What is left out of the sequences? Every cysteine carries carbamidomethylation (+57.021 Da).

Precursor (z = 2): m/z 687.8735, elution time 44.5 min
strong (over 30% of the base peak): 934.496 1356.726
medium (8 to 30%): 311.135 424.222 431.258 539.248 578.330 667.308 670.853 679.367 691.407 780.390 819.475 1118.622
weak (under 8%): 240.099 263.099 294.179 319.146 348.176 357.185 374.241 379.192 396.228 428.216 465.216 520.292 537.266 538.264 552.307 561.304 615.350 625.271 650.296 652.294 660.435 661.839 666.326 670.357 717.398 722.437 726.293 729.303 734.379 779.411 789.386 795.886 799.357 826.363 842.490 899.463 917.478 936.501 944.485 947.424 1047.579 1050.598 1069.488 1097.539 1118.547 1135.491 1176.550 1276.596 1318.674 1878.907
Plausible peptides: {"QQALDQIFGNLK": 0.99}
Molecular formula: C61H99N17O19
Calculated mass: 1373.7303 Da
Mass error: +1.6 ppm
Matched intensity: 49%
What each peak is: [(374.241, "y3"), (431.258, "y4"), (578.330, "y5"), (691.407, "y6"), (819.475, "y7"), (934.496, "y8"), (1047.579, "y9"), (1118.622, "y10"), (944.485, "b8"), (561.304, "y5-17"), (917.478, "y8-17"), (240.099, "b2-17"), (311.135, "b3-17"), (424.222, "b4-17"), (538.264, "b5-18"), (539.248, "b5-17"), (666.326, "b6-18"), (667.308, "b6-17"), (779.411, "b7-18"), (780.390, "b7-17"), (1097.539, "b10-18"), (679.367, "p-17^2+"), (428.216, "internal-QALD")]

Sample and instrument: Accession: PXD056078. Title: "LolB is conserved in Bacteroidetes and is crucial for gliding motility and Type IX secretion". Sample source (organism): Flavobacterium johnsoniae. The proteins were cleaved with trypsin. The peptides were measured on timsTOF Pro.